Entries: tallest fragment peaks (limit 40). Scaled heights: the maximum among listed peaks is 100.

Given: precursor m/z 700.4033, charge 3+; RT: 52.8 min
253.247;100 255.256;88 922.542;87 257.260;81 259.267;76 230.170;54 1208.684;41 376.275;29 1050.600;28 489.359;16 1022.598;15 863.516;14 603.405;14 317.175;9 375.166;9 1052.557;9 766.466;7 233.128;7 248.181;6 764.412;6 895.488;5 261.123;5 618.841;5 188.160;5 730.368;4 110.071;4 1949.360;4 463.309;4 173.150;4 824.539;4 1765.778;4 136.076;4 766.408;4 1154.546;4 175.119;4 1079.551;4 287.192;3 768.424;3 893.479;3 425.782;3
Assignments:
| m/z | ion |
|---|---|
| 922.542 | b4 |
| 230.170 | tag ion |
| 376.275 | y1 |
| 1050.600 | b5 |
| 489.359 | y2 |
| 1022.598 | a5 |
| 863.516 | y5 |
| 603.405 | y3 |
| 375.166 | PYN internal |
| 766.466 | y4 |
| 764.412 | YK[+229.1629]DQ internal |
| 618.841 | b6^2 |
| 136.076 | immonium Y |
| 287.192 | b1 |
Best hit: [+229.1629]-GYK[+229.1629]DQWPYNIK[+229.1629]
Reliability: near certain, 99%
Runners-up: nothing close
Modified residues: a TMT 6/10/11-plex tag on the N-terminus, a TMT 6/10/11-plex tag on K3 and a TMT 6/10/11-plex tag on K11
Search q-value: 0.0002
Protein: Transcription initiation factor TFIID subunit 15b (KIW84_054385, A0A9D5AI85)
Protein positions: 388-398
Order taken from the database: Y2-D4

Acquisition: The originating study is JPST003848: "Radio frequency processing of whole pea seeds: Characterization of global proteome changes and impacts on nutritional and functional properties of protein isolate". Sample origin: Lathyrus oleraceus subsp. oleraceus. Recorded for this sample: material: seed protein isolate. enzyme=trypsin. Note that the instrument was Q Exactive.